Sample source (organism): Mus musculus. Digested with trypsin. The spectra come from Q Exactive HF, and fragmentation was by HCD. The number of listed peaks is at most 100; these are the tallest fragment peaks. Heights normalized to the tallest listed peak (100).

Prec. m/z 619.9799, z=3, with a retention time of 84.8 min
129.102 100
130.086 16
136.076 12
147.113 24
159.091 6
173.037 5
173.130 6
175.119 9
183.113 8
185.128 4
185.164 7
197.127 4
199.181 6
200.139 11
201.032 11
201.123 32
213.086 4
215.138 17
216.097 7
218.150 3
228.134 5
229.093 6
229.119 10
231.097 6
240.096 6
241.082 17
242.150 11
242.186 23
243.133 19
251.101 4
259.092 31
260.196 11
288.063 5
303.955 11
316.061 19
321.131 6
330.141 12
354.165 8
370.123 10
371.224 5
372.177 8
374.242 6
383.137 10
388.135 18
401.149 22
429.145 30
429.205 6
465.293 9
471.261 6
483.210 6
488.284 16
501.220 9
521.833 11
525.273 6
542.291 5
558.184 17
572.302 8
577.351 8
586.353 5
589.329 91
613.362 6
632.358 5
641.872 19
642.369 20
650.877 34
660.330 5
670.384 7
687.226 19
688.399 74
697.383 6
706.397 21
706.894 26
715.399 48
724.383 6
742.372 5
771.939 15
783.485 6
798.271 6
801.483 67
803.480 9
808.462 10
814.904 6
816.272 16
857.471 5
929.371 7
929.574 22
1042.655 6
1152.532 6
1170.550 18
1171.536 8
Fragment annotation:
147.113,y1+
260.196,y2+
374.242,y3+
488.284,y4+
589.329,y5+
688.399,y6+
801.483,y7+
929.574,y8+
465.293,y8++
1042.655,y9+
521.833,y9++
586.353,y10++
650.877,y11++
715.399,y12++
771.939,y13++
201.032,b2+
316.061,b3+
429.145,b4+
558.184,b5+
687.226,b6+
816.272,b7+
129.102,y1-H2O+
130.086,y1-NH3+
242.186,y2-H2O+
471.261,y4-NH3+
572.302,y5-NH3+
670.384,y6-H2O+
577.351,y10-H2O++
641.872,y11-H2O++
642.369,y11-NH3++
706.397,y12-H2O++
706.894,y12-NH3++
798.271,b7-H2O+
1152.532,b10-H2O+
173.037,a2+
288.063,a3+
401.149,a4+
173.130,internal-VT-CO
183.113,internal-VT-H2O
200.139,internal-NL-CO
201.123,internal-VT
215.138,internal-LE-CO
216.097,internal-TN
228.134,internal-NL
229.093,internal-NN
229.119,internal-DL
231.097,internal-EE-CO
241.082,internal-EE-H2O
243.133,internal-LE
259.092,internal-EE
330.141,internal-TNN
354.165,internal-LEE-H2O
370.123,internal-EEE-H2O
372.177,internal-LEE
388.135,internal-EEE
501.220,internal-LEEE
Sequence: C[Pyro-carbamidomethyl]GDLEEELKIVTNNLK
Estimated probability: 75%